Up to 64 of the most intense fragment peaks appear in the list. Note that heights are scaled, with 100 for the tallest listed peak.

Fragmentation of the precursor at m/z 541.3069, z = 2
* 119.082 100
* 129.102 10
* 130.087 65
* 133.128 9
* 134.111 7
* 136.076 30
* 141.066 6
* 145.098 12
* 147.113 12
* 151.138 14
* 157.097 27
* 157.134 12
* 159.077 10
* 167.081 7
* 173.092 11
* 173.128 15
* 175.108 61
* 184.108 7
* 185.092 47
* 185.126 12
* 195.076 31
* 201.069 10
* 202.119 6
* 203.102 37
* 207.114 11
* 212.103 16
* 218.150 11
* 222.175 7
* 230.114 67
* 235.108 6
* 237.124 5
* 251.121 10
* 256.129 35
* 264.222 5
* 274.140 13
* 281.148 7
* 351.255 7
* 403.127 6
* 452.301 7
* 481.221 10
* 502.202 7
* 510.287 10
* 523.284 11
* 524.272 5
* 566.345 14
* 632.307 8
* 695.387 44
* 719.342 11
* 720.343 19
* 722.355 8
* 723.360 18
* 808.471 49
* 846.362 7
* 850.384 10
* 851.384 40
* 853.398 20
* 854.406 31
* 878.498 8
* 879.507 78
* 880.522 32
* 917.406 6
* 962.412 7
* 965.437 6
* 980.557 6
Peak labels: 133.13 -> y1-H2O+, 134.11 -> y1-NH3+, 151.14 -> y1+, 175.11 -> a2+, 185.09 -> b2-H2O+, 203.10 -> b2+, 256.13 -> b3-H2O+, 264.22 -> y2+, 274.14 -> b3+, 351.26 -> y3+, 452.30 -> y4+, 566.35 -> y5+, 695.39 -> y6+, 808.47 -> y7+, 879.51 -> y8+, 980.56 -> y9+
Call: TTALENTSIK(+4), near certain
Modifications: a SILAC label on K10
Molecular formula: C45H76[2H]4N12O18
Share of listed intensity explained: 35%
Bonds covered: 9 of 9
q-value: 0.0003
Neutral mass: 1080.599 Da
Order taken from the database: none

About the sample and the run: The material is from Homo sapiens. Conditions of this sample: strain: HAP1; material: cells; dose: 5 µM; time: 4 hours; extract: diGly (ubiquitin remnant) peptide enrichment. Protease for the digest: trypsin. Acquired on Q Exactive Plus with HCD.